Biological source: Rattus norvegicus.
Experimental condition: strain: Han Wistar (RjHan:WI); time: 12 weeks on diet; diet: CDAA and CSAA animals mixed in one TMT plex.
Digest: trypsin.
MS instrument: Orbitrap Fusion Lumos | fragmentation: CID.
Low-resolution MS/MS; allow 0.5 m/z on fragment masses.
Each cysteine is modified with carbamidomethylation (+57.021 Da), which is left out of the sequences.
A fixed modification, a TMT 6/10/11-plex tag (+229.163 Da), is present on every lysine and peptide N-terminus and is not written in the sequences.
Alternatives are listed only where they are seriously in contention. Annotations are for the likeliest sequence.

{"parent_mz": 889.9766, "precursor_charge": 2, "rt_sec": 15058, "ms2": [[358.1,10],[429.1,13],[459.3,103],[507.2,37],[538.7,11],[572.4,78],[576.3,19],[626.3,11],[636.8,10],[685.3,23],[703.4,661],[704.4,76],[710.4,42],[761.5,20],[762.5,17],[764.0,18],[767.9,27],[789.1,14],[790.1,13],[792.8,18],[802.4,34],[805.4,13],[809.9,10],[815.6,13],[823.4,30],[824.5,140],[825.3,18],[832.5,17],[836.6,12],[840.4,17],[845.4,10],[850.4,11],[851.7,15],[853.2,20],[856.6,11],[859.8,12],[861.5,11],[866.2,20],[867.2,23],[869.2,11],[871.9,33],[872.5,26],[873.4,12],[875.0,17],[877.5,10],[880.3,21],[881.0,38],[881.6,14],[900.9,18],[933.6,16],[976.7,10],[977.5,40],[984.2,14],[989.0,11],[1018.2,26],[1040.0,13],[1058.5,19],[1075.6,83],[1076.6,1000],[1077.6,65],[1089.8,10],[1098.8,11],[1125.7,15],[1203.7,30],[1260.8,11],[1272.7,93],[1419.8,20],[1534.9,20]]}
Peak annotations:
ion	m/z
y4	507.2
y6 +PV	703.4
y7 +V	802.4
y10 +GDT	1075.6
y11 +Q	1203.7
b4	704.4
b5 +G	761.5
b7 +DT	977.5
b8 +V	1076.6
b10 +PV	1272.7
b12 +FD	1534.9
y6-H2O	685.3
precursor-H2O++	881.0
b8 isotope	1077.6
Top candidate: QAFQGDTVPVFDLL
Confidence: 99%
Mass error: -3.8 ppm
Intensity explained: 66%
Bonds covered: 7 of 13
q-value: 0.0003
Precursor neutral mass: 1777.939 Da